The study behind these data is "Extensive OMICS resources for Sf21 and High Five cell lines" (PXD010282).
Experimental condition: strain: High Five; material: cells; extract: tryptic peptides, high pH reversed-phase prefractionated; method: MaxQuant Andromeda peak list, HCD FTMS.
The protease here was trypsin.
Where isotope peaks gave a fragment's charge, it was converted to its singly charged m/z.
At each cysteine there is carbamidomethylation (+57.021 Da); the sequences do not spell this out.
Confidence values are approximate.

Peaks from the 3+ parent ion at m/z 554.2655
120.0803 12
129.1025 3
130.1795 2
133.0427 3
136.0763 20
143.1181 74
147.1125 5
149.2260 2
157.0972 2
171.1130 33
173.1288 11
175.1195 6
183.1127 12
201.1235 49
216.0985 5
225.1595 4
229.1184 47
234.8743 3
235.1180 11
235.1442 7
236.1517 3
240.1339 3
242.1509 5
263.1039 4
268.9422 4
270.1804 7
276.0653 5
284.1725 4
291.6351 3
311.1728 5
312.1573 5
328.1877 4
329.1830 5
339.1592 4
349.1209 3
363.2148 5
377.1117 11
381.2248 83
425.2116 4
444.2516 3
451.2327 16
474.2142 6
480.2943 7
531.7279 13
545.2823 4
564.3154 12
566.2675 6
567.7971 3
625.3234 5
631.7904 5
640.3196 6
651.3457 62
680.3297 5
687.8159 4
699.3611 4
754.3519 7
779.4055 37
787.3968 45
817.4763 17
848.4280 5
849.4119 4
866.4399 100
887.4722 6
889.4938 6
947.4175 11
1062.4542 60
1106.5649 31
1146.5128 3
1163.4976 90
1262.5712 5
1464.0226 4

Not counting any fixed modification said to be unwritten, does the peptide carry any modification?
Yes. Mods: deamidation on N7.

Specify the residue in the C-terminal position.
Lysine (K).

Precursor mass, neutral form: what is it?
The calculation (m/z − 1.00728) × 3 returns 1659.775 Da.

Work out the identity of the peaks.
147.11 [y1 +K]; 284.17 [y2 +H]; 381.22 [y3 +P]; 480.29 [y4 +V]; 640.32 [y5 +C]; 787.40 [y6 +F]; 947.42 [y7 +C]; 474.21 [y7++]; 1062.45 [y8 +N(+0.98)]; 531.73 [y8++]; 1163.50 [y9 +T]; 1262.57 [y10 +V]; 631.79 [y10++]; 171.11 [b2 +GI]; 270.18 [b3 +V]; 129.10 [y1-H2O]; 363.21 [y3-H2O]; 312.16 [y5-NH3++]; 143.12 [a2]; 173.13 [internal VT-CO]; 183.11 [internal VT-H2O]; 201.12 [internal VT]; 229.12 [internal VE]; 235.12 [internal PH]; 276.07 [internal N(+0.98)C]; 328.19 [internal VEV]; 377.11 [internal TN(+0.98)C]; 120.08 [imm(F)]; 133.04 [imm(C(cam))]

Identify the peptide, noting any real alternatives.
GIVEVTN(+0.98)CFCVPHK
Posterior probability: 99%